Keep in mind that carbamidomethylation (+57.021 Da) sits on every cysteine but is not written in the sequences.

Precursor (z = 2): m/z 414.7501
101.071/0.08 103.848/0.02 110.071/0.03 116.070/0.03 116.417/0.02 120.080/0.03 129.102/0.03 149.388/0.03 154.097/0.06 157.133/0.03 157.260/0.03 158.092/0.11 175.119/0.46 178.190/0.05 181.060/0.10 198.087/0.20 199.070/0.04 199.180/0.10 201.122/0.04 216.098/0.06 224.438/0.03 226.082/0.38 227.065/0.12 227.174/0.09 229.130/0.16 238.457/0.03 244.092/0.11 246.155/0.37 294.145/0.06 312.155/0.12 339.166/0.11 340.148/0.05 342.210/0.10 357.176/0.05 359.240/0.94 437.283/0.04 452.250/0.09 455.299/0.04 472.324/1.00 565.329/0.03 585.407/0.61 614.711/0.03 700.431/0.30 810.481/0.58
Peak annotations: 175.119 y_1 +R | 246.155 y_2 +A | 359.240 y_3 +L | 472.324 y_4 +L | 585.407 y_5 +I | 700.431 y_6 +D | 244.092 b_2 +QD | 357.176 b_3 +I | 158.092 y_1-NH3 | 229.130 y_2-NH3 | 342.210 y_3-NH3 | 455.299 y_4-NH3 | 226.082 b_2-H2O | 227.065 b_2-NH3 | 339.166 b_3-H2O | 340.148 b_3-NH3 | 452.250 b_4-H2O | 565.329 b_5-H2O | 101.071 a_1 | 216.098 a_2 | 199.180 IL-CO internal | 227.174 IL internal
Sequences that fit: {"QDILLAR": "99%"}
PTMs: none
Calculated mass: 827.4865 Da
Intensity explained: 77%

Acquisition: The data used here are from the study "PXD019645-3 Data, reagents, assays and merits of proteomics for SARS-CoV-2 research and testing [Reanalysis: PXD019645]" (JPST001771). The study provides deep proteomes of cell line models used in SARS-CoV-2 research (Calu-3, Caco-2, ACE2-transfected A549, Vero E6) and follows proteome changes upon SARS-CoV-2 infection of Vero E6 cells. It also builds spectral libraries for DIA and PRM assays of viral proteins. Sample details: material: cells. Digestion enzyme: trypsin. Mass spectrometer used: Orbitrap Fusion Lumos.